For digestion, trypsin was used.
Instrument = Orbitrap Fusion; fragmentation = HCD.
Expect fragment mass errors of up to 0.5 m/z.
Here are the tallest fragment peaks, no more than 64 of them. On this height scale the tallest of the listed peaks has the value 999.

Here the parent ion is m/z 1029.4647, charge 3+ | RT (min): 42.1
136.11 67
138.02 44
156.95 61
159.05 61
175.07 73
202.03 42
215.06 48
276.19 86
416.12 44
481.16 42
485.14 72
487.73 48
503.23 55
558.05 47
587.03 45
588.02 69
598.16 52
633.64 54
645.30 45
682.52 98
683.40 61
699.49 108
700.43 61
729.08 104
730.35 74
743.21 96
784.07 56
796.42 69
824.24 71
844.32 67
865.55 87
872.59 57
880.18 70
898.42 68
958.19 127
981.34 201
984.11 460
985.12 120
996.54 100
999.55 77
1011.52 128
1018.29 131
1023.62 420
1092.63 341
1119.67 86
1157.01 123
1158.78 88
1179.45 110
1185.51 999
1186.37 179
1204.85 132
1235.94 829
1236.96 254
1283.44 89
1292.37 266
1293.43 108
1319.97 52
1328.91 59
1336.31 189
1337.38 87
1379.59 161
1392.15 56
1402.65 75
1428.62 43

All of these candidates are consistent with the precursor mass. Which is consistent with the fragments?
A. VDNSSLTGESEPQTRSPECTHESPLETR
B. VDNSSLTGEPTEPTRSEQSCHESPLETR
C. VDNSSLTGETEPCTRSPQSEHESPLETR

A, i.e. VDNSSLTGESEPQTRSPECTHESPLETR. Matched b and y fragment ions: 20 for A, 17 for B and 14 for C.

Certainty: firm, 99%
What each peak is: {"175.07": "y1", "215.06": "b2", "276.19": "y2", "416.12": "b4", "503.23": "b5", "587.03": "y10 2+", "729.08": "y19 3+", "743.21": "y13 2+", "958.19": "b18 2+ or y26 3+", "984.11": "y17 2+", "996.54": "y27 3+", "1023.62": "parent-H2O 3+", "1092.63": "y19 2+", "1119.67": "b11 or b21-H2O 2+", "1157.01": "y20 2+", "1185.51": "y21 2+", "1235.94": "y22 2+", "1283.44": "y11-H2O or y23-H2O 2+", "1292.37": "y23 2+", "1336.31": "y24 2+", "1379.59": "y25 2+"}